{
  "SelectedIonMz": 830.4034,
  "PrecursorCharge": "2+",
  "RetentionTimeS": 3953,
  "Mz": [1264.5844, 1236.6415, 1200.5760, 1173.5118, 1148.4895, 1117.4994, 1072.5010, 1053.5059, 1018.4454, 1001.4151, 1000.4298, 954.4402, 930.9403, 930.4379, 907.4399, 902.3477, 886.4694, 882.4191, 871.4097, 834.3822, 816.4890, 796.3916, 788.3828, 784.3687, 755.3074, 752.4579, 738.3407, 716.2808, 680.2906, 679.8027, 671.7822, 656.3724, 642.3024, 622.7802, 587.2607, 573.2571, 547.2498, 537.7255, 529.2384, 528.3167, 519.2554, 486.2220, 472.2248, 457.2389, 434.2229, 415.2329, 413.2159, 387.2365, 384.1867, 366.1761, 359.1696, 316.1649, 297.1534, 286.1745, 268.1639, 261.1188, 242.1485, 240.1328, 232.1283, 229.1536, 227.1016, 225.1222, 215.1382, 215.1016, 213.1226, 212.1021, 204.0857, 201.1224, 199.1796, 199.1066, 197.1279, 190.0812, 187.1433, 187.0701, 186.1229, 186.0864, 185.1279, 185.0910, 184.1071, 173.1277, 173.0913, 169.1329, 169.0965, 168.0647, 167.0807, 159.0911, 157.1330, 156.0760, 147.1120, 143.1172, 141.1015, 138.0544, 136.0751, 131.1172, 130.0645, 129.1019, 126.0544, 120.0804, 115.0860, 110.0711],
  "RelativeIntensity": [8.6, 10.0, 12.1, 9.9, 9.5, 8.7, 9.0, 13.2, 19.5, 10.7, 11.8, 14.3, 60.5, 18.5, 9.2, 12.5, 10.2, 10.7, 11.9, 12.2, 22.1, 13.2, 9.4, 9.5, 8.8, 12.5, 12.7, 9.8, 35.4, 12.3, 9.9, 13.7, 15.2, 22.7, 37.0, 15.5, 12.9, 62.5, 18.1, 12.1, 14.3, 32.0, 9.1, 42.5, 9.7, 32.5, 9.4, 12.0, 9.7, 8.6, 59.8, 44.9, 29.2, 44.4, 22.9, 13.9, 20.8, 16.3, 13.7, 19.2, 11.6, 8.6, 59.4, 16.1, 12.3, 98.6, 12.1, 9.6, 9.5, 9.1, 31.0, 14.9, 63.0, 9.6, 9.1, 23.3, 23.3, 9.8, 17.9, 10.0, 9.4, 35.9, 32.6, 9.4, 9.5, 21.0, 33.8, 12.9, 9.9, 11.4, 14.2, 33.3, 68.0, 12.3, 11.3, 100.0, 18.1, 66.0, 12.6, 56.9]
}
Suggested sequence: IAPNFVM[+15.9949]SAAHCVANV [0.99]
Chemical formula: C72H114N20O21S2
Calculated mass: 1658.7909 Da
Error: +0.8 ppm
Matched intensity: 18%
From protein: Neutrophil elastase (ELANE, P08246)
Neutral mass: 1658.792 Da
Marked peaks: 120.0804 = immonium F | 110.0711 = immonium H | 157.1330 = a2 | 185.1279 = b2 | 1018.4454 = y10 | 930.4379 = b9-NH3 | 215.1016 = y2-NH3 | 642.3024 = y6 | 954.4402 = y10-CH4SO | 232.1283 = y2 | 1053.5059 = y11-CH4SO | 738.3407 = y14++ | 1200.5760 = y12-CH4SO | 871.4097 = y9 | 1000.4298 = y10-H2O | 1001.4151 = y10-NH3 | 784.3687 = y8 | 1117.4994 = y11 | 1264.5844 = y12

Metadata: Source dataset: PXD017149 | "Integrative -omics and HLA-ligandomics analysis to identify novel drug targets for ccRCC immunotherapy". This one is from Homo sapiens. Recorded for this sample: material: tumor tissue; clinical group: clear cell renal cell carcinoma; extract: HLA class II peptides (Tü39 and L243 immunoprecipitation). No protease was added before measurement. Acquisition: HCD on LTQ Orbitrap.